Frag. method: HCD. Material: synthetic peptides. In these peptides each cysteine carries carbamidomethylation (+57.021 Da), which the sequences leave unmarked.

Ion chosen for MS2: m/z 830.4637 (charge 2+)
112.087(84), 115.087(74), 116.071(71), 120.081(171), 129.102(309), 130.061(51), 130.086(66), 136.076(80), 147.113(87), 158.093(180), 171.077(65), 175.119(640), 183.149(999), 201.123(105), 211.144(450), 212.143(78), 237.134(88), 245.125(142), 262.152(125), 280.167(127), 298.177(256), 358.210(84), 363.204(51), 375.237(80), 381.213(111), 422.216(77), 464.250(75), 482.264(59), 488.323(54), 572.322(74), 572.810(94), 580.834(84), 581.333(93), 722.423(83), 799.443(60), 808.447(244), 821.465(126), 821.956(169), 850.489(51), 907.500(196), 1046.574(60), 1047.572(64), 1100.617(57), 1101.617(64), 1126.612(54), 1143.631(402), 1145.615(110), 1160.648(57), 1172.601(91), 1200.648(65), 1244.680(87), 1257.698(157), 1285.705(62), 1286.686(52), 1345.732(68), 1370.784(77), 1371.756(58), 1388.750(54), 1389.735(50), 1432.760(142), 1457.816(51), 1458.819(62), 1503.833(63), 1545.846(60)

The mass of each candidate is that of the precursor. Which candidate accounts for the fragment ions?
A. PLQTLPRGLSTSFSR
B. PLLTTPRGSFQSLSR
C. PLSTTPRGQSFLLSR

Final answer: C, PLSTTPRGQSFLLSR. Series b and y, matched ions: 3 for A, 5 for B and 13 for C.

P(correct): 99%
Annotated peaks: imm(R-17) (112.087), imm(F) (120.081), y1-17 (158.093), y1 (175.119), a2 (183.149), internal LS (201.123), b2 (211.144), y2-17 (245.125), y2 (262.152), b3-18 (280.167), b3 (298.177), y3-17 (358.210), y3 (375.237), b4-18 (381.213), b5-18 (482.264), y4 (488.323), y10-17^2 (572.322), y10^2 (580.834), y10^2+i (581.333), y6 (722.423), p-18^2 (821.465), p-17^2 (821.956), y7 (850.489), y8 (907.500), y9-17 (1046.574), y9-17+i (1047.572), y10-17 (1143.631), y10 (1160.648), b11 (1172.601), y11-17 (1244.680), a12 (1257.698), b12 (1285.705), y12-17 (1345.732), y13-17 (1432.760), y14-17 (1545.846)